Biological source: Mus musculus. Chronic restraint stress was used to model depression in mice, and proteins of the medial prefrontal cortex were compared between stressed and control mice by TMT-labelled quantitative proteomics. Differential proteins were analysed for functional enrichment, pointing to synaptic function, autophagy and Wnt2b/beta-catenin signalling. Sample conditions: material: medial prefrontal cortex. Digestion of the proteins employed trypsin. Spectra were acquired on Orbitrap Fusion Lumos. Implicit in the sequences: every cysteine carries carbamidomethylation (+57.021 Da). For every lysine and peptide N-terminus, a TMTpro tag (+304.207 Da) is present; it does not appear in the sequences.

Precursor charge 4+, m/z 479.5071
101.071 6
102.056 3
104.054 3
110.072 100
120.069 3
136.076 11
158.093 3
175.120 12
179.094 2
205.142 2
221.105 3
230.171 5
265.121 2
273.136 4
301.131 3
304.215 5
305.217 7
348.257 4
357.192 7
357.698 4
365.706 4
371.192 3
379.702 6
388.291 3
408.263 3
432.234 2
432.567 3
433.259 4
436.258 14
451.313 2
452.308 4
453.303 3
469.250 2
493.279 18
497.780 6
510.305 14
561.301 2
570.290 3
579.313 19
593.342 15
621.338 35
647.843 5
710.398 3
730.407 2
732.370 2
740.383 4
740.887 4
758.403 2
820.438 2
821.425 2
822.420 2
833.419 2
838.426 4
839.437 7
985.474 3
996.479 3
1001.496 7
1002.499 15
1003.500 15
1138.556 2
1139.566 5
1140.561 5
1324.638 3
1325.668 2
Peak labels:
- Imm-Q, 101.071
- Imm-E, 102.056
- Imm-M, 104.054
- Imm-H, 110.072
- Imm-Y, 136.076
- y1-NH3, 158.093
- y1, 175.120
- int. HY-CO, 273.136
- int. HY, 301.131
- y2 2+, 304.215
- whole tag, 305.217
- b4-NH3 2+, 371.192
- b4 2+, 379.702
- a1, 408.263
- y7 3+, 432.234
- y7 3+ isotope, 432.567
- y4 2+, 433.259
- b1, 436.258
- b2, 493.279
- y5 2+, 497.780
- y6 2+, 579.313
- a3, 593.342
- b3, 621.338
- y7 2+, 647.843
- a4, 730.407
- y9 2+, 740.383
- y9 2+ isotope, 740.887
- b4, 758.403
- int. EEEK, 820.438
Proposed peptide: MGQHYEEEKR - 99%
Modifications: only the fixed ones | Calculated monoisotopic mass: 1913.9915 Da | Bonds covered: 8 of 9 | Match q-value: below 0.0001 | Protein: Brain-enriched guanylate kinase-associated protein (Begain, Q68EF6) | Stretches of unproven order: none